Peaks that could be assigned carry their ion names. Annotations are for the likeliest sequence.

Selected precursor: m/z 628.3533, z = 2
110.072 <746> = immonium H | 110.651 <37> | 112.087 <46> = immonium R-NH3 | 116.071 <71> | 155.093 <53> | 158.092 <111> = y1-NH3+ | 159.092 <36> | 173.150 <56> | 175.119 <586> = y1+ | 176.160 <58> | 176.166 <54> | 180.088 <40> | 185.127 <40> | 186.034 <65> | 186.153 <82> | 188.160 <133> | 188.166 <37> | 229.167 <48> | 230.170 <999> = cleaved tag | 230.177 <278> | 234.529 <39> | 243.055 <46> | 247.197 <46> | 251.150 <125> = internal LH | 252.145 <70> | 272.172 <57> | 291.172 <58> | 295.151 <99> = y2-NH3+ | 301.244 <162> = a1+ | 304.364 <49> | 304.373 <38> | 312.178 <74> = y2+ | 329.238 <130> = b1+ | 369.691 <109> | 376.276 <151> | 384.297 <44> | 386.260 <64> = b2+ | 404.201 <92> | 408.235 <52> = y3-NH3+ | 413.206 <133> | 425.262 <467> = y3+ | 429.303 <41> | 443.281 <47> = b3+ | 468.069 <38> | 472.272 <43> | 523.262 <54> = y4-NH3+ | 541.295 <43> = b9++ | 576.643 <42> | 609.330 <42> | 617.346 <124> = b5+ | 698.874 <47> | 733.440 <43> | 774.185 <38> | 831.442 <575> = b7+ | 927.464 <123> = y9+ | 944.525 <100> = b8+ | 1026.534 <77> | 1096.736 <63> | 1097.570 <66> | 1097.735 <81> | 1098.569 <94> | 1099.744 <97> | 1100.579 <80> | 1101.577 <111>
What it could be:
1. (tmt)-VGGSSVDLHR 99%
Modifications: a TMT 6/10/11-plex tag on the N-terminus; Precursor error: +3.0 ppm; Explained intensity: 61%; Bond coverage: 7 of 9; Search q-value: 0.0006; Protein match: Catenin delta-1 (CTNND1, O60716); Residues: 265-274; Taxon: Homo sapiens; Precursor neutral mass: 1254.692 Da; Order not fixed by the main ion series: V6-D7

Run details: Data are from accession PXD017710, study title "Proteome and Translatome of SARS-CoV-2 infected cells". The sample was sourced from Homo sapiens. Recorded for this sample: run type: fraction series; material: cells; fraction: 7. Proteins were proteolysed with trypsin. Run on Q Exactive HF, fragmented with HCD.